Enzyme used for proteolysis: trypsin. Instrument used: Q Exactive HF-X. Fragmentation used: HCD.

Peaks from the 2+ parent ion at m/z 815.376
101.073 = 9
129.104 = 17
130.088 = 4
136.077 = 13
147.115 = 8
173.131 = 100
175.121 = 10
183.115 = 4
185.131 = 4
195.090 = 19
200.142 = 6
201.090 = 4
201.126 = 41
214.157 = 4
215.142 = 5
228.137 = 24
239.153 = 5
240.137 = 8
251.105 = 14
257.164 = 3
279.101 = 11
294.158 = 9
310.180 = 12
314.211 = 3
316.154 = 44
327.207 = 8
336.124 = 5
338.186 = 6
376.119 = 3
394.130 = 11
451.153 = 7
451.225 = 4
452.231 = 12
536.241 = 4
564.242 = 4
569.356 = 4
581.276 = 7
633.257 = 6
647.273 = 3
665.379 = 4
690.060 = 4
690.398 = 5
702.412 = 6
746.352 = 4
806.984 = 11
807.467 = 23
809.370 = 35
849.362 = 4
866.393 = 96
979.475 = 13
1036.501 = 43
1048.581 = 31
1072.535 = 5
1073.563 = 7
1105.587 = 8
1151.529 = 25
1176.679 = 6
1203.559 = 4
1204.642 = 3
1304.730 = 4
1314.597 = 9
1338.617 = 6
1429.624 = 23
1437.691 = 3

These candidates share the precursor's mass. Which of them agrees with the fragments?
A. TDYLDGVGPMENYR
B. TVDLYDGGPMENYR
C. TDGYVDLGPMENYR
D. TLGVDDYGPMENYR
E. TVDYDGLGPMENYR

E, i.e. TVDYDGLGPMENYR.

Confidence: confident
Fragment assignments: 136.077 (imm Y), 173.131 (a2), 175.121 (y1), 183.115 (b2-H2O), 201.126 (b2), 228.137 (int(GLG)), 251.105 (int(DY-CO)), 279.101 (int(DY)), 316.154 (b3), 336.124 (int(YDG)), 338.186 (y2), 394.130 (int(DYD)), 451.153 (int(DYDG)), 452.231 (y3), 581.276 (y4), 633.257 (b6-H2O), 746.352 (b7-H2O), 809.370 (y6), 849.362 (y7-NH3), 866.393 (y7), 979.475 (y8), 1036.501 (y9), 1151.529 (y10), 1314.597 (y11), 1429.624 (y12)